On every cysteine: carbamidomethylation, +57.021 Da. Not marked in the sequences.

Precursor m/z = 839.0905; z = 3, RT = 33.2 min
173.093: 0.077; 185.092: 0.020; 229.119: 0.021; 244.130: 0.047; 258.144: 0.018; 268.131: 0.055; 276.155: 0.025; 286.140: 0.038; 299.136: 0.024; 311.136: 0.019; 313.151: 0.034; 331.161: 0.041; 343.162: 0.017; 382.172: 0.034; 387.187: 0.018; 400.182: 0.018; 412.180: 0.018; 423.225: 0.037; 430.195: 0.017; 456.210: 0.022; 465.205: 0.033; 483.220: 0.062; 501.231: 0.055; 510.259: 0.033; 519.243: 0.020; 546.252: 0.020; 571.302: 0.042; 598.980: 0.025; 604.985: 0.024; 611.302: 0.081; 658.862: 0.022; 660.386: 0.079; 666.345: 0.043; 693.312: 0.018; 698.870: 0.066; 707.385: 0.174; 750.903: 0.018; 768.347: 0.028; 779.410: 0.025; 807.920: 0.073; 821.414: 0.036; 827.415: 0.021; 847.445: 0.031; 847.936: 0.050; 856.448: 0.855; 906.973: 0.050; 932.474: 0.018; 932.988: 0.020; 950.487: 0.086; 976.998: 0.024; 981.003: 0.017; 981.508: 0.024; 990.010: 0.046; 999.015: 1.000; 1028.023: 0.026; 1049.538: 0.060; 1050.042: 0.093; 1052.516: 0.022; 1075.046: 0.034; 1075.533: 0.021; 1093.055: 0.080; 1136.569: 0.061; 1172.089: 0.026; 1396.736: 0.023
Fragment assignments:
660.386,y6
658.862,y13++
707.385,y14++
750.903,y15++
779.410,y16++
807.920,y17++
856.448,y18++
906.973,y19++
950.487,y20++
999.015,y21++
1049.538,y22++
1093.055,y23++
1136.569,y24++
1172.089,y25++
173.093,b2
244.130,b3
331.161,b4
519.243,b6
1396.736,y14-NH3
698.870,y14-NH3++
847.445,y18-H2O++
847.936,y18-NH3++
990.010,y21-H2O++
313.151,b4-H2O
400.182,b5-H2O
501.231,b6-H2O
185.092,PS internal
268.131,STP-H2O internal
286.140,STP internal
299.136,PGGS internal
343.162,STPG internal
387.187,TPST internal
1050.042,y22++ M+1
Top candidate: TAASSTPSTPGGSPPGTASSRPPPPPR
How sure: very high
Monoisotopic mass: 2514.2463 Da | Error: +1.3 ppm | Explained intensity: 79% | Bonds covered: 14 of 26 | Neutral mass: 2514.250 Da

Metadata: The sample analysed here came from Chlamydomonas reinhardtii. Digestion protease: trypsin. Spectra from Orbitrap Exploris 480.